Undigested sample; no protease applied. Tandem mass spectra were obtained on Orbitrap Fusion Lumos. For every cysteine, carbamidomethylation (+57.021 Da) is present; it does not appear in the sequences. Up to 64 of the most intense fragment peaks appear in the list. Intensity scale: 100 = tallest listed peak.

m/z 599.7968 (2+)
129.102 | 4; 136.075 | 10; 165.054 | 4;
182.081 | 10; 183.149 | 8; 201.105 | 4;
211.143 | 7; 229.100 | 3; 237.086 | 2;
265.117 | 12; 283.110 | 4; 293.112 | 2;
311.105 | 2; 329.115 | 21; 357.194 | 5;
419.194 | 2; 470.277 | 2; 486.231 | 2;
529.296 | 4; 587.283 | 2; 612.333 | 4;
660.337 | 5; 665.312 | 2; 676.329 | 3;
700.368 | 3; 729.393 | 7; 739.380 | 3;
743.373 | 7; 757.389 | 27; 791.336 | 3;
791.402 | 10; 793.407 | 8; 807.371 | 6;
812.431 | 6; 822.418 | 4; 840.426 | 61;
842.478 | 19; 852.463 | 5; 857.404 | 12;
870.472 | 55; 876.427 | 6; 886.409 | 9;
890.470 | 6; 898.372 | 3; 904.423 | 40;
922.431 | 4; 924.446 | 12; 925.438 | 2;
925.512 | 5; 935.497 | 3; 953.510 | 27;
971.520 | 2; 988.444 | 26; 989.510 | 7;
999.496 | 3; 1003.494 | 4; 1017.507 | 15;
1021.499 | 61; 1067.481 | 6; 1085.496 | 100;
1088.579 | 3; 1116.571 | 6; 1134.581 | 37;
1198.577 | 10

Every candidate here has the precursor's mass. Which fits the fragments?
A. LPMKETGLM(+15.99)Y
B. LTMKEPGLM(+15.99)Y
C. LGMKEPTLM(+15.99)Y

Answer: A
Totals of matched b and y ions: 11 for A, 7 for B and 6 for C.

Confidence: 99%
Annotation: {"y9": 1085.496, "y9-64": 1021.499, "b8": 870.472, "b7": 757.389, "b9-64": 953.510, "y8": 988.444, "y2": 329.115, "a8": 842.478, "b9": 1017.507, "y8-64": 924.446, "y7": 857.404, "y2-64": 265.117, "y1": 182.081, "immonium Y": 136.075, "precursor": 1198.577, "a2": 183.149, "y7-64": 793.407, "b2": 211.143, "a7": 729.393, "a9": 989.510, "y9-18": 1067.481, "b8-18": 852.463, "int. PMK": 357.194, "int. PM-28": 201.105, "b9-18": 999.496, "b7-18": 739.380, "int. PM": 229.100, "b6": 700.368, "y2-18": 311.105, "b4": 470.277, "int. TGLM(+15.99)": 419.194, "int. PMKET": 587.283, "y6-64": 665.312}